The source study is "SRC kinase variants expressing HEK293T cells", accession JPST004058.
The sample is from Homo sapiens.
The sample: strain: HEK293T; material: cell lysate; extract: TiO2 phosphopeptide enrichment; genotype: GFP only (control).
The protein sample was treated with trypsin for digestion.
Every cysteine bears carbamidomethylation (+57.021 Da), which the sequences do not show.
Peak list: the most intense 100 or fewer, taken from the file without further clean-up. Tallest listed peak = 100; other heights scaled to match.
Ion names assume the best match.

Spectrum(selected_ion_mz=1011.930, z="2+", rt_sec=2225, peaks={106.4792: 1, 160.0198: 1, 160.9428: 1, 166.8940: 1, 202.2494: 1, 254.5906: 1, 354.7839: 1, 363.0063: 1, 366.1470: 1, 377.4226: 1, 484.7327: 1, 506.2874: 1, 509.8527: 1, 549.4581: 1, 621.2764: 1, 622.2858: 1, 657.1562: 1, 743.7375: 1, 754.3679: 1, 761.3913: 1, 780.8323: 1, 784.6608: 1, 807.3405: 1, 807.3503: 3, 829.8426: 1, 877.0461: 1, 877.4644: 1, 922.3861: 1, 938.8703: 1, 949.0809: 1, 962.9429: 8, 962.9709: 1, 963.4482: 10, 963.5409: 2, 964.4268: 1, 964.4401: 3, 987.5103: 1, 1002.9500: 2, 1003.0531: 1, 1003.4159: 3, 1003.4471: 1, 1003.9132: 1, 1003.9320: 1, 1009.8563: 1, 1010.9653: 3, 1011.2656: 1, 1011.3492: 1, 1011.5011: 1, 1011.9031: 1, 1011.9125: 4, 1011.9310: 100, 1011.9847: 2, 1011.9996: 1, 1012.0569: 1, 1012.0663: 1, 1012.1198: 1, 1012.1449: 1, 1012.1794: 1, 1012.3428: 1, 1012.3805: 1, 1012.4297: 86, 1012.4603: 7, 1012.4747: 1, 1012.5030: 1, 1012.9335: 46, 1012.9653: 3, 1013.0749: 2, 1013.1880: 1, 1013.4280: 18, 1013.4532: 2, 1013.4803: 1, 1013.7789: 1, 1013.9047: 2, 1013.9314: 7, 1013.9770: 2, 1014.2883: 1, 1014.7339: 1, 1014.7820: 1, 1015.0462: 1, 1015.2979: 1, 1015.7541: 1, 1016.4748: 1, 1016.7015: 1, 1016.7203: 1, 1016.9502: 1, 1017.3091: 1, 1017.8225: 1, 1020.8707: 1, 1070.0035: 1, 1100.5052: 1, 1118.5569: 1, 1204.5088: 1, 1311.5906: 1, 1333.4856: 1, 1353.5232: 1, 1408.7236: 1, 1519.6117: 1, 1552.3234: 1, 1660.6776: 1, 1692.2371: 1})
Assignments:
621.2764  y7
807.3503  y9 +GE
922.3861  y10 +D
366.1470  b3 +MSF
877.4644  b7
938.8703  b18(2+)
1204.5088  y13-H3PO4
962.9429  p-H3PO4(2+)
1003.4159  p-NH3(2+)
1011.9310  p(2+)
963.4482  p-H3PO4(2+) M+1
1003.9132  p-NH3(2+) M+1
Candidates:
  MSFEILRGS[+79.9663]DGEDSASGGK | 0.90
Modifications: phosphorylation on S9 | Chemical formula: C79H128N23O35PS | Calculated mass: 2021.8402 Da | Matched intensity: 36% | Neutral mass: 2021.845 Da | Residues whose order the peaks leave open: M1-F3, E4-R7, G8-S9, G11-E12, D13-G18